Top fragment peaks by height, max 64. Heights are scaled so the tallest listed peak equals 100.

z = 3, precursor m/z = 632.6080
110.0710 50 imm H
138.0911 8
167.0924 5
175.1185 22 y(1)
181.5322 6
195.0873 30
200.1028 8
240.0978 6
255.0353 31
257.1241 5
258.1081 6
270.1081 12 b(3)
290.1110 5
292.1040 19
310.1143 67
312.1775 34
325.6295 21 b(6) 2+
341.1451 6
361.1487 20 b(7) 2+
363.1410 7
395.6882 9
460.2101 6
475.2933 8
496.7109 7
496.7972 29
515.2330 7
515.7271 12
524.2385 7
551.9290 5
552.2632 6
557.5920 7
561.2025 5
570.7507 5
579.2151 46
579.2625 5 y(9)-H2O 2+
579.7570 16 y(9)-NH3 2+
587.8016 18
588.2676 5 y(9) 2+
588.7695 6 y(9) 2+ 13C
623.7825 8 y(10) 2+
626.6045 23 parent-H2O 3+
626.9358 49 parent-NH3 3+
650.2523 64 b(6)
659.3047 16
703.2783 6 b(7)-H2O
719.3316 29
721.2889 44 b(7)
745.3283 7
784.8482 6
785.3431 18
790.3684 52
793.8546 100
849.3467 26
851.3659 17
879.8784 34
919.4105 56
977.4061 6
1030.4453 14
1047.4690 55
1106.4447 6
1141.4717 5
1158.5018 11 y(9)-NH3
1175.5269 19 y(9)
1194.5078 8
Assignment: [Gln->pyro-Glu]-QSADHQAAEQFC[Carbamidomethyl]AFFR, probability 85% / another sequence or form, probability 15%
Modifications: cyclisation to pyroglutamate on the N-terminus and carbamidomethylation on C12
Formula: C83H114N24O26S
Explained intensity: 30%
Bond coverage: 4 of 15
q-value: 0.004
Source protein: Jerky protein homolog (JRK, O75564)
Location: 155-170
Protein's organism: Homo sapiens
Neutral mass: 1894.802 Da

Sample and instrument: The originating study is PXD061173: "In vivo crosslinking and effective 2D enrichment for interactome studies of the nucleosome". This sample is of Homo sapiens origin. Recorded for this sample: strain: K562; material: whole cells; treatment: in vivo crosslinking with DSBSO; dose: 2 mM DSBSO; extract: DBCO bead affinity enrichment of crosslinked peptides, size exclusion fractionation; fraction: SEC fraction 10. Protease used: trypsin. MS2 spectra: HCD, acquired on Orbitrap Eclipse.